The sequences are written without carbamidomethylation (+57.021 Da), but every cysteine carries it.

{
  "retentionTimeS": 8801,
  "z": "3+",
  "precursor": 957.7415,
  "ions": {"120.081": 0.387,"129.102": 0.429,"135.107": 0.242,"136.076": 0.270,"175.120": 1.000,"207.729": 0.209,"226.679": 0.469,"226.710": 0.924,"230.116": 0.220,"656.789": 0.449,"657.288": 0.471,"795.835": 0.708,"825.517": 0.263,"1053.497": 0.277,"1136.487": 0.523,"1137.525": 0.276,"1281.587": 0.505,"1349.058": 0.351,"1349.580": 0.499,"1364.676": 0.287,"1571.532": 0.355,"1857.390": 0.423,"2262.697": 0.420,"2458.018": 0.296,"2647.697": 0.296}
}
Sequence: AASAIYSGYIFDYDYYRDDFYDR with a sodium ion in place of a proton (+21.982 Da) (unlocalised) (40%)
Precursor neutral mass: 2870.203 Da
Fragment assignments:
120.081: imm F
136.076: imm Y
175.120: y1
230.116: b3
656.789: y9 2+
657.288: y9 2+ isotope
795.835: y11 2+
1136.487: b19 2+
1281.587: b12
1349.058: b22 2+
2458.018: y18

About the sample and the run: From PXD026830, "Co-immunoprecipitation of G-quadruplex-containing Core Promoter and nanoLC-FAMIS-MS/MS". The sample was taken from Homo sapiens. The sample was digested using trypsin. Instrument: Orbitrap Exploris 480 (fragmentation by HCD).